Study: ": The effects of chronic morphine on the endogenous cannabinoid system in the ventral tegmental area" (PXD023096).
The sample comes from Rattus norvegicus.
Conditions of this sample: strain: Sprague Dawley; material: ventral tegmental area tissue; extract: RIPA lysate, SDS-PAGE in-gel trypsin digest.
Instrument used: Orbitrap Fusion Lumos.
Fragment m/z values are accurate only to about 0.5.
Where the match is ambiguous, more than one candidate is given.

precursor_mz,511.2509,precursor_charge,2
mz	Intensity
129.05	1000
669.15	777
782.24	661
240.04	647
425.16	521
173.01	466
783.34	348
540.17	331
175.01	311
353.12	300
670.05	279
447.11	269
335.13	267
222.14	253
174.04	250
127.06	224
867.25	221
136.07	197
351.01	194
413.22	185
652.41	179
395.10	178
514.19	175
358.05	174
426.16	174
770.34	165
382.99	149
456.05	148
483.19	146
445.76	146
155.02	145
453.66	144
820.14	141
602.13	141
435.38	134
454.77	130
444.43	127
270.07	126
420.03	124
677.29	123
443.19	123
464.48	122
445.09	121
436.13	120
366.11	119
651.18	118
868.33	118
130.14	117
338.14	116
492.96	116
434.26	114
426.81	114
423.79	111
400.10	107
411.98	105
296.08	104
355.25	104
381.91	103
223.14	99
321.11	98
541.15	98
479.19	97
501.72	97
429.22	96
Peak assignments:
mz,ion
175.01,y1
338.14,y2
425.16,y3
540.17,y4
669.15,y5
782.24,y6
240.04,b2
353.12,b3
321.11,y2-NH3
651.18,y5-H2O
335.13,b3-H2O
136.07,imm Y
426.16,y3 13C
541.15,y4 13C
670.05,y5 13C
783.34,y6 13C
Best hit: (-17.03)-QKLEDSYR, secure
Mods: ammonia loss on the N-terminus
Formula: C44H68N12O16
Error: -0.4 ppm
Explained intensity: 39%
Protein match: Spectrin alpha chain, non-erythrocytic 1 (Sptan1, P16086)
Species: Rattus norvegicus
Neutral mass: 1020.487 Da
Order taken from the database: Q1-K2